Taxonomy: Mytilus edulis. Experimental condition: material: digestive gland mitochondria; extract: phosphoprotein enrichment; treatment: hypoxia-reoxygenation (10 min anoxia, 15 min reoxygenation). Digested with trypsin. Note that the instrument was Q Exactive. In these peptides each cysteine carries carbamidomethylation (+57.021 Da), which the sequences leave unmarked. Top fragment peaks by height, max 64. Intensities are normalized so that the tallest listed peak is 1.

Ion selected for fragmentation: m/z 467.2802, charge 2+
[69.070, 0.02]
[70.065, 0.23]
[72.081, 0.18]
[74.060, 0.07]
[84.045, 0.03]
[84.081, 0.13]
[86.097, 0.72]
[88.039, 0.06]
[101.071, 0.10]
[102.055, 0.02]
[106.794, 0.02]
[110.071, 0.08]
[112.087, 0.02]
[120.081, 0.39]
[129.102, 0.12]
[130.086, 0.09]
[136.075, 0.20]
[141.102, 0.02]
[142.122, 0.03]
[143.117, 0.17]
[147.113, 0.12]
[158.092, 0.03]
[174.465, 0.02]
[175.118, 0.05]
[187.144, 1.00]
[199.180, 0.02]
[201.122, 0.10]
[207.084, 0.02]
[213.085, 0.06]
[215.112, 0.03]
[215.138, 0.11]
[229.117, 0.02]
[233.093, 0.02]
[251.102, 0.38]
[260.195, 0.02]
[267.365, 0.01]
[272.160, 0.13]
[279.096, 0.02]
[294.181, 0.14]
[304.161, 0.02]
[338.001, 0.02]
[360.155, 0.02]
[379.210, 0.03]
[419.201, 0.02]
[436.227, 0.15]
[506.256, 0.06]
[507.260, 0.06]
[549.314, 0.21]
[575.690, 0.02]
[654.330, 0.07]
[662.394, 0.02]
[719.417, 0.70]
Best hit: TIGILGFGR [99%]
PTMs: none; Chemical formula: C43H72N12O11; Protein: Glyoxylate reductase/hydroxypyruvate reductase (MEDL_9435, A0A8S3QIS5); Protein positions: 150-158; Measured neutral mass: 932.546 Da; Order not fixed by the main ion series: T1-I2, F7-G8
Interpreted peaks:
[69.070, 0.02] = ?
[70.065, 0.23] = ?
[72.081, 0.18] = ?
[74.060, 0.07] = a1
[84.045, 0.03] = ?
[84.081, 0.13] = ?
[86.097, 0.72] = Imm-L/I
[88.039, 0.06] = ?
[101.071, 0.10] = ?
[102.055, 0.02] = ?
[106.794, 0.02] = ?
[110.071, 0.08] = ?
[112.087, 0.02] = Imm-R-NH3
[120.081, 0.39] = Imm-F
[129.102, 0.12] = ?
[130.086, 0.09] = ?
[136.075, 0.20] = ?
[141.102, 0.02] = ?
[142.122, 0.03] = ?
[143.117, 0.17] = ?
[147.113, 0.12] = ?
[158.092, 0.03] = y1-NH3
[174.465, 0.02] = ?
[175.118, 0.05] = y1
[187.144, 1.00] = a2
[199.180, 0.02] = ?
[201.122, 0.10] = ?
[207.084, 0.02] = ?
[213.085, 0.06] = ?
[215.112, 0.03] = y2-NH3
[215.138, 0.11] = b2
[229.117, 0.02] = ?
[233.093, 0.02] = ?
[251.102, 0.38] = ?
[260.195, 0.02] = ?
[267.365, 0.01] = ?
[272.160, 0.13] = b3
[279.096, 0.02] = ?
[294.181, 0.14] = ?
[304.161, 0.02] = ?
[338.001, 0.02] = ?
[360.155, 0.02] = ?
[379.210, 0.03] = y3
[419.201, 0.02] = y4-NH3
[436.227, 0.15] = y4
[506.256, 0.06] = ?
[507.260, 0.06] = ?
[549.314, 0.21] = y5
[575.690, 0.02] = ?
[654.330, 0.07] = ?
[662.394, 0.02] = y6
[719.417, 0.70] = y7